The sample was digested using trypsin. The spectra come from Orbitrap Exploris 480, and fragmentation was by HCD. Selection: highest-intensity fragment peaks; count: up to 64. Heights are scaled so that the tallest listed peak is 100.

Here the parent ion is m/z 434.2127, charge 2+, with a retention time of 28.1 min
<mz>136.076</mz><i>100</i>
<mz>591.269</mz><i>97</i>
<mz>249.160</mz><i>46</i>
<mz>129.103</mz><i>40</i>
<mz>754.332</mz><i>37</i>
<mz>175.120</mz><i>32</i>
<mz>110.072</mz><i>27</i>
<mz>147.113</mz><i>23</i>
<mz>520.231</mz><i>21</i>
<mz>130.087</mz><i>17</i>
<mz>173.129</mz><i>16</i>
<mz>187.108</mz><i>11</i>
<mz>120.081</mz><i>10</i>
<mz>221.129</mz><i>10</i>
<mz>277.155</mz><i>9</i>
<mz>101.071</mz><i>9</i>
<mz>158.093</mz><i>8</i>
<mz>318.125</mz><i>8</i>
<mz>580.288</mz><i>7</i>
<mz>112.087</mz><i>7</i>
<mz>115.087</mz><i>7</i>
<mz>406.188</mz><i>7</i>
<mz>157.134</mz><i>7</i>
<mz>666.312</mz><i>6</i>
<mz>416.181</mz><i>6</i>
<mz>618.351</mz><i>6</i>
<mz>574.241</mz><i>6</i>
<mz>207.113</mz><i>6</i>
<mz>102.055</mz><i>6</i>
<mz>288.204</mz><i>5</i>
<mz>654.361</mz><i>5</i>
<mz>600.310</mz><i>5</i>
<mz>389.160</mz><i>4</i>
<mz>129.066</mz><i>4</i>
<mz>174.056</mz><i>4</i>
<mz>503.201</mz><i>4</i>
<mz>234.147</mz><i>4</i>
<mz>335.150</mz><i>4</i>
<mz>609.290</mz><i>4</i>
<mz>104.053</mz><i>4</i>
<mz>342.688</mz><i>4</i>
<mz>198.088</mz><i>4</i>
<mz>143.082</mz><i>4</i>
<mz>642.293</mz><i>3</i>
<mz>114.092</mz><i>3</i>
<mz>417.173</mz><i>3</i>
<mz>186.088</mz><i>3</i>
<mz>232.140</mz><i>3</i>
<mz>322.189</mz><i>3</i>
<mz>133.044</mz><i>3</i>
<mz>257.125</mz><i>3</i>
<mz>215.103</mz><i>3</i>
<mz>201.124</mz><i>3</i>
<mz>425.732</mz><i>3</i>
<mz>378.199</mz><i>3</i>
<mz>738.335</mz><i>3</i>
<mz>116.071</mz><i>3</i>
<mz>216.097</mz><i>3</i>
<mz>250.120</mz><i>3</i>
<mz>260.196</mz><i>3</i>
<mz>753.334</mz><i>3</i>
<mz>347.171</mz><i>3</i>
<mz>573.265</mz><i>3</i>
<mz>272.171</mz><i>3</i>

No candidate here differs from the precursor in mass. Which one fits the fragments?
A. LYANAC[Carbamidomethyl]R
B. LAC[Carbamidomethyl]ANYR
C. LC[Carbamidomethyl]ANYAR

Option A: LYANAC[Carbamidomethyl]R. Matched b and y ions per candidate: 7 for A, 2 for B and 2 for C.

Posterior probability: 0.99
Explained peaks: Imm-R-NH3 at 112.087, Imm-C(cam) at 133.044, Imm-Y at 136.076, y1-NH3 at 158.093, y1 at 175.120, internal AN at 186.088, a2 at 249.160, internal ANA at 257.125, b2 at 277.155, y2-NH3 at 318.125, y2 at 335.150, y3-NH3 at 389.160, y3 at 406.188, y4-NH3 at 503.201, y4 at 520.231, y5-NH3 at 574.241, y5 at 591.269, y6 at 754.332